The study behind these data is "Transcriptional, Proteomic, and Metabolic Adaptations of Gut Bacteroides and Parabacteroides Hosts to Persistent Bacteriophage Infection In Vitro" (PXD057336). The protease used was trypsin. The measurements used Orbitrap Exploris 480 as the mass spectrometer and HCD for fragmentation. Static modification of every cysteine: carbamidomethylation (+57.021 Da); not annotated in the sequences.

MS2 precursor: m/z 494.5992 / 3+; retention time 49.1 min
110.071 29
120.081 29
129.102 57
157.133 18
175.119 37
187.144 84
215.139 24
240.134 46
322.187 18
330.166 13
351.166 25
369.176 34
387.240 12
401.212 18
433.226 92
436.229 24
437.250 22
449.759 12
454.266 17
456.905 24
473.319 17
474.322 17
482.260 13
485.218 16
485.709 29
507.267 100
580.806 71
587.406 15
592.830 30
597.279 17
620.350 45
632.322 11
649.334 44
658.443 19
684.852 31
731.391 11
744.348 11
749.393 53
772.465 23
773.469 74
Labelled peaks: 175.12 -> y1, 401.21 -> y3, 449.76 -> y7++, 507.27 -> y8++, 580.81 -> y9++, 649.33 -> y10++, 433.23 -> y10+++, 684.85 -> y11++, 456.91 -> y11+++, 322.19 -> b3, 157.13 -> a2, 110.07 -> imm H, 120.08 -> imm F
First choice: LAHFDREVIPER (confident, 99%)
Modified residues: none
Precursor mass error: -1.9 ppm
Explained intensity: 41%
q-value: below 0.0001
Precursor neutral mass: 1480.776 Da
Residues whose order the peaks leave open: R6-I9, P10-E11